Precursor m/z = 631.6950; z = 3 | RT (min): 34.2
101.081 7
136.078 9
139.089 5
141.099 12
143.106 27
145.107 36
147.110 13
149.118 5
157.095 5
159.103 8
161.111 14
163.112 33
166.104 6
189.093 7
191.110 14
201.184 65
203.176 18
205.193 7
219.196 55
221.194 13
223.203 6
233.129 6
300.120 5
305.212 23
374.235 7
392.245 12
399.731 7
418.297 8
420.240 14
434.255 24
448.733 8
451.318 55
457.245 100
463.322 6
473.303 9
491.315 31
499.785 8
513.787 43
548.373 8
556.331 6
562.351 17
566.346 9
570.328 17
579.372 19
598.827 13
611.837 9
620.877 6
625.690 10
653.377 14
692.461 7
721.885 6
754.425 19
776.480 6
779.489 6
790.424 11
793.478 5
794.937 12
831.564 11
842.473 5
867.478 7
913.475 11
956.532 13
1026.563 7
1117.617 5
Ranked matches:
  (itraq8)-RHAEDLLTSDK(itraq8)	0.99
Theoretical neutral mass: 1892.0577 Da
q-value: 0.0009
Neutral mass: 1892.063 Da
Order not fixed by the main ion series: R1-E4
Peak identities: 305.212 whole tag, 399.731 b4^2, 434.255 y5^2, 448.733 b5-17^2, 451.318 y1, 457.245 b5^2, 513.787 b6^2, 566.346 y2, 570.328 b7^2, 625.690 prec-18^3, 653.377 y3, 721.885 b10^2, 754.425 y4, 913.475 b5, 1026.563 b6

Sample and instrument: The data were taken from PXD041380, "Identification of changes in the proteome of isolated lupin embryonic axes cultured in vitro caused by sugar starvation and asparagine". The study's record names Lupinus albus and Lupinus mutabilis. The sample: material: embryonic axes; time: 96 h in vitro culture; medium: Heller medium. Enzyme: trypsin. The mass spectrometer used for acquisition was Q Exactive.